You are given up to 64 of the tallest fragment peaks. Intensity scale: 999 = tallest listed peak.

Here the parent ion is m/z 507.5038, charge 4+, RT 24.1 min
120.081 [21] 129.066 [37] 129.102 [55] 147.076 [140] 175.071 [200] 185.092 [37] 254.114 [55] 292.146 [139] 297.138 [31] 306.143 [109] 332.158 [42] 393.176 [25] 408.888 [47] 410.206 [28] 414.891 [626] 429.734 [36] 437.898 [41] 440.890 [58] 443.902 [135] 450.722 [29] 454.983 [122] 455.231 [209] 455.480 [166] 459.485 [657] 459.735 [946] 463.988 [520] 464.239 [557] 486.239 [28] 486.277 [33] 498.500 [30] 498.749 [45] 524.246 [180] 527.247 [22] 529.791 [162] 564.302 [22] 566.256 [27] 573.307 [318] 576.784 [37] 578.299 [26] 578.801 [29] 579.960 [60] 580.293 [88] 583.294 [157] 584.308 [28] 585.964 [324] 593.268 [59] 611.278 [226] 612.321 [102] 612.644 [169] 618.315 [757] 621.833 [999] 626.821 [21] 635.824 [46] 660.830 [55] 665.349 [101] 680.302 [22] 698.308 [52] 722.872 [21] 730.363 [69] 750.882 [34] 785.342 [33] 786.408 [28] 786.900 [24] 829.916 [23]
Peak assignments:
  120.081 immonium F
  129.066 internal AG
  147.076 a2
  175.071 b2
  185.092 internal SP
  254.114 b3-18
  332.158 internal FPS
  410.206 internal PPSAG
  414.891 y11^3
  429.734 y7^2
  443.902 y12^3
  463.988 y18^4
  464.239 y18^4 13C
  486.239 y4
  486.277 y8^2
  524.246 internal PPSAGN
  527.247 b6
  529.791 y9^2
  564.302 y10-18^2
  566.256 b7-18
  573.307 y10^2
  583.294 y5
  585.964 y17^3
  618.315 y18^3
  621.833 y11^2
  665.349 y12^2
  680.302 b8-18
  698.308 b8
  730.363 y6
  750.882 y14^2
  785.342 b9
  829.916 y16^2
Rank 1: SSPPSAGNSPSSLKFPSSHR, probability 99%
Chemical formula: C86H135N27O30 | Share of listed intensity explained: 61% | Bonds covered: 13 of 19

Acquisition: Method used for fragmentation: HCD. No biological sample was used; the peptides were synthesised.